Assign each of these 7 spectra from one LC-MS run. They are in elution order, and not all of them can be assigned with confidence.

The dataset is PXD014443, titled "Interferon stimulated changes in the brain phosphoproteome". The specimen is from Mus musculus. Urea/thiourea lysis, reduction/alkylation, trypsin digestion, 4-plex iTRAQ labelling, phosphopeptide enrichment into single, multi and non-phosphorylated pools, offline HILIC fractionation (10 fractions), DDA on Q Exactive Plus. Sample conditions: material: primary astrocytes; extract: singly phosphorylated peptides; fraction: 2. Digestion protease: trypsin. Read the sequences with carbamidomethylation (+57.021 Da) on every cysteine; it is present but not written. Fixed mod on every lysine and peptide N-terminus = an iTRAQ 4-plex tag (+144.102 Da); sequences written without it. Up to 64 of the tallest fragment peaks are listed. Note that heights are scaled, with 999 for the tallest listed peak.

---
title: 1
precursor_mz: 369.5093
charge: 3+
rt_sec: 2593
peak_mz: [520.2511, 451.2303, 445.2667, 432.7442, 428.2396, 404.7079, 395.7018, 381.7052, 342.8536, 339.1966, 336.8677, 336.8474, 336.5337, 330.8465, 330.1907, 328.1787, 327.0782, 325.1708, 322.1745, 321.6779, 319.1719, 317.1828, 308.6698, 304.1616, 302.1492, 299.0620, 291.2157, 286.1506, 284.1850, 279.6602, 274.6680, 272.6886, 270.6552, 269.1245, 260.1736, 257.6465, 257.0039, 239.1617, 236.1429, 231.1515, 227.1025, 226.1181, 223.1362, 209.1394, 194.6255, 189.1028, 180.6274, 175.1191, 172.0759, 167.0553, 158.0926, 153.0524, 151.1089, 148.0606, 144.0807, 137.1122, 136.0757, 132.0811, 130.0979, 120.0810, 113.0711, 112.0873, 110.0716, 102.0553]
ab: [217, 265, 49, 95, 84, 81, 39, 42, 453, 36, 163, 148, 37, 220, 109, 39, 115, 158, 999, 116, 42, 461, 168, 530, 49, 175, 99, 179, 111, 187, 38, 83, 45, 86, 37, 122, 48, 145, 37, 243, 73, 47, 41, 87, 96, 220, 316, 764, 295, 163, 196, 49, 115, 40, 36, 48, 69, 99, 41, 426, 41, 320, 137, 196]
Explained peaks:
175.1191,y1 +R
304.1616,y2 +E
451.2303,y3 +F
226.1181,y3(2+)
151.1089,b1(2+) +R
194.6255,b2(2+) +S
158.0926,y1-NH3
286.1506,y2-H2O
520.2511,y4-H3PO4
236.1429,b3-H2O(2+)
279.6602,b4-H3PO4(2+)
336.8474,precursor-H3PO4(3+)
102.0553,imm. E
112.0873,imm. R-NH3
120.0810,imm. F
Candidate peptides:
* RSTS[Phospho]FER, probable, 85%
* RST[Phospho]SFER, outside chance, 10%
Same sequence; the site is what is uncertain.

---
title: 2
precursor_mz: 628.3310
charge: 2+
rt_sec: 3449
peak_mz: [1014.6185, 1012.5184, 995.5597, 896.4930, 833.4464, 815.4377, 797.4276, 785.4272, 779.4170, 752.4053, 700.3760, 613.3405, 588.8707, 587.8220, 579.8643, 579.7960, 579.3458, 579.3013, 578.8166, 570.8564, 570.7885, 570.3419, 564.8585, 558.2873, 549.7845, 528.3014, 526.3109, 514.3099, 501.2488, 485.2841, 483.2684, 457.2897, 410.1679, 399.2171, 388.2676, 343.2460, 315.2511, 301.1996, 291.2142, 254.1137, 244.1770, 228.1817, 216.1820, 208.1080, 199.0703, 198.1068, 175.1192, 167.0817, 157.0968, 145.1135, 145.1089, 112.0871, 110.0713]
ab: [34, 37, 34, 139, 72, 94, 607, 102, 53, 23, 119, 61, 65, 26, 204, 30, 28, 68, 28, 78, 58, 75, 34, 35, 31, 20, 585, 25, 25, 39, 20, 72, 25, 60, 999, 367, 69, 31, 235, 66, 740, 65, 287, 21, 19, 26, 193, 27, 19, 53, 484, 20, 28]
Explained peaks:
291.2142,y1 +K
388.2676,y2 +P
244.1770,b1 +V
343.2460,b2 +V
457.2897,y3-H3PO4
815.4377,y7-H3PO4
216.1820,a1
315.2511,a2
579.3458,precursor-H3PO4(2+)
145.1089,intact tag
Candidate peptides:
* VVPSSSS[Phospho]PK, favoured, 75%
* VVPSSS[Phospho]SPK, outside chance, 10%
* VVPS[Phospho]SSSPK, outside chance, 5%
* VVPSS[Phospho]SSPK, outside chance, 5%
Same sequence; the site is what is uncertain.

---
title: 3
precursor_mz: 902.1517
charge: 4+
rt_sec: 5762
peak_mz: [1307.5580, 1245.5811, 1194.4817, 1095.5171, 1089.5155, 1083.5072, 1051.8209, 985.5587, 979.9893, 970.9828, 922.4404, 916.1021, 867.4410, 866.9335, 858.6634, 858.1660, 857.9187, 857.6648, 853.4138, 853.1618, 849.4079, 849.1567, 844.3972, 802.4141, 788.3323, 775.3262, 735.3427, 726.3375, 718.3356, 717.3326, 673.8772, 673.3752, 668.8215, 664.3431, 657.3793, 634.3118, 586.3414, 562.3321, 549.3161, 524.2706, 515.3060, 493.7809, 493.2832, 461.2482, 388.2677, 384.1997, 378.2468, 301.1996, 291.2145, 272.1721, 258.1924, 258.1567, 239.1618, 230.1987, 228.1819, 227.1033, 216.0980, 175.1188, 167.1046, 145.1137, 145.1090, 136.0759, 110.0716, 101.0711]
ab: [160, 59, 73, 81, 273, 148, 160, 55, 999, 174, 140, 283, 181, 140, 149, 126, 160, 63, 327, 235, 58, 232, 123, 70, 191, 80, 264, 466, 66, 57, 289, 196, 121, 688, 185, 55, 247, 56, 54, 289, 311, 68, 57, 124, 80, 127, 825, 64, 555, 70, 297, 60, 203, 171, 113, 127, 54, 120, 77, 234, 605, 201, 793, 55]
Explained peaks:
291.2145,y1 +K
378.2468,y2 +S
515.3060,y3 +H
258.1567,y3(2+)
586.3414,y4 +A
657.3793,y5 +A
673.3752,y10(2+)
802.4141,y12(2+) +EE
866.9335,y13(2+) +E
979.9893,y15(2+) +PE
258.1924,b1 +L
549.3161,b3 +YQ
664.3431,b4 +D
461.2482,b6(2+) +TR
970.9828,y15-H2O(2+)
524.2706,b8-H3PO4(2+)
634.3118,b10-H3PO4(2+)
775.3262,b12-H3PO4(2+)
230.1987,a1
227.1033,internal PE
101.0711,imm. Q
110.0716,imm. H
136.0759,imm. Y
145.1090,intact tag
673.8772,y10(2+) M+1
867.4410,y13(2+) M+1
Candidate peptides:
* LYQDTRGS[Phospho]YGS[Phospho]DPEEEEYRQQLAAHSK, favoured, 80%
* LYQDTRGS[Phospho]Y[Phospho]GSDPEEEEYRQQLAAHSK, outside chance, 10%
* LYQDT[Phospho]RGSYGS[Phospho]DPEEEEYRQQLAAHSK, outside chance, 5%
Same sequence; the site is what is uncertain.

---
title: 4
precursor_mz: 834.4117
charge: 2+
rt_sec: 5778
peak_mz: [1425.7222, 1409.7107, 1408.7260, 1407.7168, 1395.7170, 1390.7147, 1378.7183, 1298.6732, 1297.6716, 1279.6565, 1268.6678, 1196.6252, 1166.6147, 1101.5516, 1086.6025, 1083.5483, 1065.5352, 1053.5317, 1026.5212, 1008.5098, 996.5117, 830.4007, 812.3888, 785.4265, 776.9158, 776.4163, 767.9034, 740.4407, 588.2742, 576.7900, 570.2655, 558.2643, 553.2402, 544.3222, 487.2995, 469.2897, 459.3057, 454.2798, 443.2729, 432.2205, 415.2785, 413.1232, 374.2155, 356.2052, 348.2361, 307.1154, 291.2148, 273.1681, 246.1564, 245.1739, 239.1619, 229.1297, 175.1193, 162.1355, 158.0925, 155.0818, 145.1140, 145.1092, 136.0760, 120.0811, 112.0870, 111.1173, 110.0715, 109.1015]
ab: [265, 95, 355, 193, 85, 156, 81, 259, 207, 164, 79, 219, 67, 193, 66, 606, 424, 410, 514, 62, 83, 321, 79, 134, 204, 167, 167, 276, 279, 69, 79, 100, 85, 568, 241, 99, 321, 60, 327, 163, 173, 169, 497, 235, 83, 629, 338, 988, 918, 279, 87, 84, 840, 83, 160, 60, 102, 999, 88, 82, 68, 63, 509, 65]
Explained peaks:
175.1193,y1 +R
246.1564,y2 +A
432.2205,y4 +GE
273.1681,b1 +Q
374.2155,b2 +T
487.2995,b3 +L
544.3222,b4 +G
740.4407,b6 +PV
158.0925,y1-NH3
229.1297,y2-NH3
588.2742,y6-H3PO4
830.4007,y8-H3PO4
1026.5212,y10-H3PO4
1083.5483,y11-H3PO4
1196.6252,y12-H3PO4
1297.6716,y13-H3PO4
356.2052,b2-H2O
469.2897,b3-H2O
1395.7170,b13-H3PO4
245.1739,a1
459.3057,a3
785.4265,precursor-H3PO4(2+)
155.0818,internal GP
112.0870,imm. R-NH3
145.1092,intact tag
1298.6732,y13-H3PO4 M+1
Candidate peptides:
* QTLGPVLESS[Phospho]GEAR, uncertain, 50%
* QTLGPVLES[Phospho]SGEAR, uncertain, 45%
Same sequence; the site is what is uncertain.

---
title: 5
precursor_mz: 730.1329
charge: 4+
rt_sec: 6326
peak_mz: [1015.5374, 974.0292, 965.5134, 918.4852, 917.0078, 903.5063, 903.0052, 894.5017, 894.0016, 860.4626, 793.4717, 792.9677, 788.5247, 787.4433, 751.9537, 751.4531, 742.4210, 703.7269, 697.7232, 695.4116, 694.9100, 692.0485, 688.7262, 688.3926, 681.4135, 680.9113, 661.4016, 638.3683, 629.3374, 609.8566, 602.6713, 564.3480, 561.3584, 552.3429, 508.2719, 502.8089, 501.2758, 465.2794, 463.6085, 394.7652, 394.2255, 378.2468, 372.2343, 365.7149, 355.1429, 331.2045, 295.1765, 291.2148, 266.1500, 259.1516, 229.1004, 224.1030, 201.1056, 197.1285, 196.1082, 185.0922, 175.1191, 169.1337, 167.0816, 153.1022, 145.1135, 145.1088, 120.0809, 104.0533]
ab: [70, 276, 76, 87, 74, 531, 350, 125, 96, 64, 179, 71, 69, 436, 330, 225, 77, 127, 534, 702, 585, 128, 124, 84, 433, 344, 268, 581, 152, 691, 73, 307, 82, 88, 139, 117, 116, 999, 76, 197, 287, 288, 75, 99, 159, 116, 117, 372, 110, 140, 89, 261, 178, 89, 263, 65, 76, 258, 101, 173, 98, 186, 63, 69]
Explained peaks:
291.2148,y1 +K
378.2468,y2 +S
465.2794,y3 +S
564.3480,y4 +V
661.4016,y5 +P
331.2045,y5(2+)
502.8089,b5(2+)
552.3429,b6(2+) +V
609.8566,b7(2+) +D
638.3683,b8(2+) +G
694.9100,b9(2+) +L
463.6085,b9(3+)
751.4531,b10(2+) +L
903.0052,b13(2+) +TSD
365.7149,y6-H3PO4(2+)
787.4433,y7-H3PO4
394.2255,y7-H3PO4(2+)
918.4852,y8-H3PO4
1015.5374,y9-H3PO4
508.2719,y9-H3PO4(2+)
792.9677,b11-H2O(2+)
894.0016,b13-H2O(2+)
169.1337,internal PV-CO
197.1285,internal PV
201.1056,internal PM-CO
229.1004,internal PM
104.0533,imm. M
145.1088,intact tag
695.4116,b9(2+) M+1
751.9537,b10(2+) M+1
894.5017,b13-H2O(2+) M+1
903.5063,b13(2+) M+1
Candidate peptides:
* GKEKEVDGLLTSDPMGS[Phospho]PVSSK, secure, 99%

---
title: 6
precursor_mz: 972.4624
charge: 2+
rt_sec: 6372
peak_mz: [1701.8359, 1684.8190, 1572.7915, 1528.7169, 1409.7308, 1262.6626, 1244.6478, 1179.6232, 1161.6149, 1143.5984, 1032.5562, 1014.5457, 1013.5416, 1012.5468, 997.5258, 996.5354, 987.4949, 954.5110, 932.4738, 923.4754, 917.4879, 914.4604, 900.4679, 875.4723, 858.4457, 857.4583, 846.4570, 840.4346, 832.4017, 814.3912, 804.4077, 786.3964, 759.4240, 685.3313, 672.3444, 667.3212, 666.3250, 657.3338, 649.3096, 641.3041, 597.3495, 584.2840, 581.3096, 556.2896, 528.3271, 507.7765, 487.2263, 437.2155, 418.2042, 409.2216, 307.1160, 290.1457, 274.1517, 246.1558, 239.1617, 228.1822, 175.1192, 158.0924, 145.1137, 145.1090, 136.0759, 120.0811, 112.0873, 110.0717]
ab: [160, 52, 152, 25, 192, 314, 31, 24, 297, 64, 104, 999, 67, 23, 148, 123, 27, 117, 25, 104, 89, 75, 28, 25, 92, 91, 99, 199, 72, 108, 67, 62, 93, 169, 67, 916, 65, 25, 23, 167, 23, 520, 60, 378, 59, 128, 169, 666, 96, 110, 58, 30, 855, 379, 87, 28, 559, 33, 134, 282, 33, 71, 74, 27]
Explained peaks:
175.1192,y1 +R
290.1457,y2 +D
418.2042,y3 +Q
274.1517,b1 +E
437.2155,b2 +Y
584.2840,b3 +F
685.3313,b4 +T
832.4017,b5 +F
158.0924,y1-NH3
487.2263,y4-H3PO4
759.4240,y5-H3PO4
846.4570,y6-H3PO4
917.4879,y7-H3PO4
1014.5457,y8-H3PO4
507.7765,y8-H3PO4(2+)
1161.6149,y9-H3PO4
581.3096,y9-H3PO4(2+)
1262.6626,y10-H3PO4
1409.7308,y11-H3PO4
1572.7915,y12-H3PO4
667.3212,b4-H2O
814.3912,b5-H2O
246.1558,a1
409.2216,a2
556.2896,a3
657.3338,a4
804.4077,a5
923.4754,precursor-H3PO4(2+)
528.3271,internal PASK
112.0873,imm. R-NH3
120.0811,imm. F
136.0759,imm. Y
145.1090,intact tag
Candidate peptides:
* EYFTFPASKS[Phospho]QDR, secure, 98%

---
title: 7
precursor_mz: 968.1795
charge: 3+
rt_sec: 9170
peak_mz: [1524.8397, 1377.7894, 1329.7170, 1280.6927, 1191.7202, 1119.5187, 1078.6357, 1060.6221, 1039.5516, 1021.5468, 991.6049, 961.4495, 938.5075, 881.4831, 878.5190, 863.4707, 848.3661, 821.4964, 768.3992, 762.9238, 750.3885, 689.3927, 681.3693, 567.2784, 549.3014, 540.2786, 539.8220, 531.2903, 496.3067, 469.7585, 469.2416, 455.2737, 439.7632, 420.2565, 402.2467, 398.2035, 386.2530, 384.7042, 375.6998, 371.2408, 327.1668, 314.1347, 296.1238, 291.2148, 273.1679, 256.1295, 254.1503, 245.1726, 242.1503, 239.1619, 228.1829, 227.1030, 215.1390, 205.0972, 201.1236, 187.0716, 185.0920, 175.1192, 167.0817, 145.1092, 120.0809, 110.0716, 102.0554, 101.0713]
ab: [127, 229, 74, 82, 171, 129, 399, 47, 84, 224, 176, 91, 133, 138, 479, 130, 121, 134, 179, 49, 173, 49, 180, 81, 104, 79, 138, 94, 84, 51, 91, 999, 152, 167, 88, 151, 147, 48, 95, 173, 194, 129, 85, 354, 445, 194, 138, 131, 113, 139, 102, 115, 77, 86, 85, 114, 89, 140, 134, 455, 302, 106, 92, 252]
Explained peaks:
291.2148,y1 +K
420.2565,y2 +E
549.3014,y3 +E
821.4964,y4 +K
878.5190,y5 +G
439.7632,y5(2+)
991.6049,y6 +L
496.3067,y6(2+)
1078.6357,y7 +S
539.8220,y7(2+)
1191.7202,y8 +L
1377.7894,y10 +GE
689.3927,y10(2+)
1524.8397,y11 +F
762.9238,y11(2+)
273.1679,b1 +Q
386.2530,b2 +L
402.2467,y2-H2O
531.2903,y3-H2O
1060.6221,y7-H2O
455.2737,b3-H3PO4
681.3693,b5-H3PO4
768.3992,b6-H3PO4
848.3661,b6-H2O
881.4831,b7-H3PO4
961.4495,b7-H2O
938.5075,b8-H3PO4
1039.5516,b9-H3PO4
1119.5187,b9-H2O
1280.6927,b11-H3PO4
245.1726,a1
187.0716,internal GE
201.1236,internal SL
205.0972,internal FG
215.1390,internal TL
227.1030,internal PE
242.1503,internal LQ
296.1238,internal PES-H2O
314.1347,internal PES
101.0713,imm. Q
102.0554,imm. E
120.0809,imm. F
145.1092,intact tag
Candidate peptides:
* QLS[Phospho]PESLGTLQFGELSLGKEEK, secure, 99%